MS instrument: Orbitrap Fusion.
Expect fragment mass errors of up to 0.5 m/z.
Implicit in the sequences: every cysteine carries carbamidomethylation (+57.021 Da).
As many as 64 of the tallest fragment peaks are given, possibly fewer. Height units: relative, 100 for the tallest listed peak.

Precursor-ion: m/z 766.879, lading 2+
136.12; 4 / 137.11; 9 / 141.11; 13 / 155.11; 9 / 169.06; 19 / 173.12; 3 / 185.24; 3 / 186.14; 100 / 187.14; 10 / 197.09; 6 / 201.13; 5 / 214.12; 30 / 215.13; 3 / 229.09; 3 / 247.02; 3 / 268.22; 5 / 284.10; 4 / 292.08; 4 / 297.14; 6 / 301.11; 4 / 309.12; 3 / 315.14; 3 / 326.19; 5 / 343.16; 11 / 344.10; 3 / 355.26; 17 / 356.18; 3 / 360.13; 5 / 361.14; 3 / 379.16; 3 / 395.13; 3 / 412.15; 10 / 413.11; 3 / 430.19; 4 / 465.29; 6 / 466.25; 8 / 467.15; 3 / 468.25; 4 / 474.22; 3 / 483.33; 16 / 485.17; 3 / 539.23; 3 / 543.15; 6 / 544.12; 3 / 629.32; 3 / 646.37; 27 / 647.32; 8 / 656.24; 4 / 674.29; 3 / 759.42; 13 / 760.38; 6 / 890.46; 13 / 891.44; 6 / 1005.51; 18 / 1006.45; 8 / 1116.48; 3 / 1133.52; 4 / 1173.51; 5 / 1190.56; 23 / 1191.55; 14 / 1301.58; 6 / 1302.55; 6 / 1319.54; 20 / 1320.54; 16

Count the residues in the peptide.
Number of residues: 13.

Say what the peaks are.
155.11 y1, 268.22 y2, 355.26 y3, 483.33 y4, 646.37 y5, 759.42 y6, 890.46 y7, 1005.51 y8, 1133.52 y9, 1190.56 y10, 1319.54 y11, 214.12 b2, 343.16 b3, 137.11 y1-H2O, 465.29 y4-H2O, 466.25 y4-NH3, 629.32 y5-NH3, 1116.48 y9-NH3, 1173.51 y10-NH3, 1301.58 y11-H2O, 197.09 b2-NH3, 326.19 b3-NH3, 186.14 a2, 315.14 a3, 136.12 Imm-Y, 356.18 y3 13C, 467.15 y4-NH3 13C, 647.32 y5 13C, 760.38 y6 13C, 891.44 y7 13C, 1006.45 y8 13C, 1191.55 y10 13C, 1320.54 y11 13C

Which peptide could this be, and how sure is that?
NVEGQDMLYQSLK(+8.01)
Match probability: 0.99

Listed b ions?
b2 and b3.

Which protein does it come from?
AP-1 complex subunit beta-1 (AP1B1, Q10567), residues 889 to 901; number of other genes with the same peptide: 1.